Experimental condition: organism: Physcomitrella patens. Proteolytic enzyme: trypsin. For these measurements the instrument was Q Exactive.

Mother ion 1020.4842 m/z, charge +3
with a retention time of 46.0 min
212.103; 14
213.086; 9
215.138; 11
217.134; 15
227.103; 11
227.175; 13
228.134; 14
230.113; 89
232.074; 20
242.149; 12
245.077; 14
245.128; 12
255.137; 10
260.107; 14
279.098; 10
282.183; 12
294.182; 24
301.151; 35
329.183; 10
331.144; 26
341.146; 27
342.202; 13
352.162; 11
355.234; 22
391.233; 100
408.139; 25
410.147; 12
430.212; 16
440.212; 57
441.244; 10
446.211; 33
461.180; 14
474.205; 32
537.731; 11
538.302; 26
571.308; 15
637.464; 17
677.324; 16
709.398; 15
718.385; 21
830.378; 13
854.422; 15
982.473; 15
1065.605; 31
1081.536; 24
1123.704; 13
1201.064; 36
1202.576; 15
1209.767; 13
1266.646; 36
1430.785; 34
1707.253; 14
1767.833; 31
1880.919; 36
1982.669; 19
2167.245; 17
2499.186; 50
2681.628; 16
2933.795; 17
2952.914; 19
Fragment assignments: 212.103 b2-H2O, 213.086 b2-NH3, 230.113 b2, 294.182 y2, 301.151 b3, 331.144 internal AC[Carbamidomethyl]V, 342.202 internal ILD, 391.233 y3, 408.139 internal YDE, 430.212 internal AC[Carbamidomethyl]VV, 461.180 b4, 538.302 y4, 982.473 y7, 1081.536 y8, 1201.064 y20^2, 1266.646 y10, 1767.833 y15, 1880.919 y16
Candidate peptides: {"TQAC[Carbamidomethyl]VVYDEILDDDGVGKVEEWFPFK": "probable, 90%"}
Modified residues: carbamidomethylation on C4; Elemental formula: C139H203N31O45S; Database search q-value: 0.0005; Protein match: Agenet domain-containing protein (LOC112273075, A0A7I4BYR5); Protein positions: 738-763; Precursor neutral mass: 3058.431 Da; Residues the ladder does not order: T1-Q2, Y7-I10, D12-V16, G17-K18, E20-W22, F25-K26